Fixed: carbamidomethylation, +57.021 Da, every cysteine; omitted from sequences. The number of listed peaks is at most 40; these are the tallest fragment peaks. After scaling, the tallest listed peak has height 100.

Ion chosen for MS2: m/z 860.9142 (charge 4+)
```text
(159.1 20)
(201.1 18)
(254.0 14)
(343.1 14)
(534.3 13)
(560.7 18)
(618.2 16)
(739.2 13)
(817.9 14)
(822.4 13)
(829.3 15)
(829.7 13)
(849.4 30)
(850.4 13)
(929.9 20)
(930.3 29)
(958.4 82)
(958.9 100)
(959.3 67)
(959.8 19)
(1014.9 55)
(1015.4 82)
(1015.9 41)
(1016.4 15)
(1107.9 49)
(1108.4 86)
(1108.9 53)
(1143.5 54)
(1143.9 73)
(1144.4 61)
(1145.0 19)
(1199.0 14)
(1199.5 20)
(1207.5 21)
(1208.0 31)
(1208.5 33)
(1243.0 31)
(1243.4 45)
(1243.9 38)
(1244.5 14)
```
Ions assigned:
159.1,immonium W
254.0,b3
534.3,y4
560.7,y9^2
618.2,y10^2
739.2,y18^3
829.3,y21^3
849.4,y7
850.4,y7 13C
930.3,y15^2
958.9,y16^2
1015.4,y17^2
1108.4,y18^2
1143.9,y19^2
1199.0,y20-H2O^2 or y20-NH3^2
1208.0,y20^2
1208.5,b13-H2O
1243.4,y21^2
Peptide: VGPMNN[+0.9840]GDGLAQAWLGHPIFEDRDGEELFVR, 30%; VGPMN[+0.9840]NGDGLAQAWLGHPIFEDRDGEELFVR, 5%
Precursor neutral mass: 3439.628 Da

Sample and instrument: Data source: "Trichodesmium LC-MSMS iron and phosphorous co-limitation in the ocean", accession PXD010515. This sample is of Trichodesmium erythraeum IMS101 origin. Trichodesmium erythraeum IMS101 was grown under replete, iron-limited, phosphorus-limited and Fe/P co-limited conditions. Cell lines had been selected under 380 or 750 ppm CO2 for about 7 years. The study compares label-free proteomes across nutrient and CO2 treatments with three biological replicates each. Experimental condition: strain: IMS101. Protease: trypsin. Instrument of acquisition: Orbitrap Fusion. Fragments were measured at unit resolution, so match them within 0.5 m/z.